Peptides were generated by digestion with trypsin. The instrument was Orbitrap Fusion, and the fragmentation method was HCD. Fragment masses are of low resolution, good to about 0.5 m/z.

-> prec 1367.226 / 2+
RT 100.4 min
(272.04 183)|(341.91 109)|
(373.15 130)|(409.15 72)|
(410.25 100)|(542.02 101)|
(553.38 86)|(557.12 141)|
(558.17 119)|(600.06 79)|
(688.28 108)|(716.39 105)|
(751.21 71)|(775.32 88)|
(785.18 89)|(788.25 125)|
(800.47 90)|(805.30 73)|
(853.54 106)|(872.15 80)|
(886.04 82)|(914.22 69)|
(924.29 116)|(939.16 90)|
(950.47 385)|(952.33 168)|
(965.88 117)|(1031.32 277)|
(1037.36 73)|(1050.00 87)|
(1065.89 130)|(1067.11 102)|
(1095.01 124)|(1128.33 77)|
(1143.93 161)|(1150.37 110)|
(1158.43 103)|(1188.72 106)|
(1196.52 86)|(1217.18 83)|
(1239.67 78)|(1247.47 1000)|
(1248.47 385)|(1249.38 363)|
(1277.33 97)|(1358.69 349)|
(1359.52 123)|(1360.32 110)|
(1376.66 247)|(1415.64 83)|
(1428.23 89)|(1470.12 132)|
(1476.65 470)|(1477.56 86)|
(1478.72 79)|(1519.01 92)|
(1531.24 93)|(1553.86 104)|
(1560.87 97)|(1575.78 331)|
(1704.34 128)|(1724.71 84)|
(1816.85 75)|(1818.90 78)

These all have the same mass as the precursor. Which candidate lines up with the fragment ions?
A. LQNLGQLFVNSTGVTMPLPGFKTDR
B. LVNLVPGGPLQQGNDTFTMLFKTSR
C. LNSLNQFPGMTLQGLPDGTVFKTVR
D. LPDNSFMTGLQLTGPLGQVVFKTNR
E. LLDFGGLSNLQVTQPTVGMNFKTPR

E
Looking at matched b and y ions, we get 2 for A, 3 for B, 3 for C, 3 for D and 20 for E.

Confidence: very strong
Interpreted peaks:
y2+	272.04
y3+	373.15
y12++ or a7+	688.28
b7+	716.39
a8+	775.32
y8+	950.47
y17++	965.88
y20++	1095.01
b11+	1158.43
y22++	1196.52
b12-H2O+	1239.67
y11+	1247.47
y11+ M+1	1248.47
y13+	1476.65
y13+ M+1	1477.56
y14+	1575.78
y16+	1816.85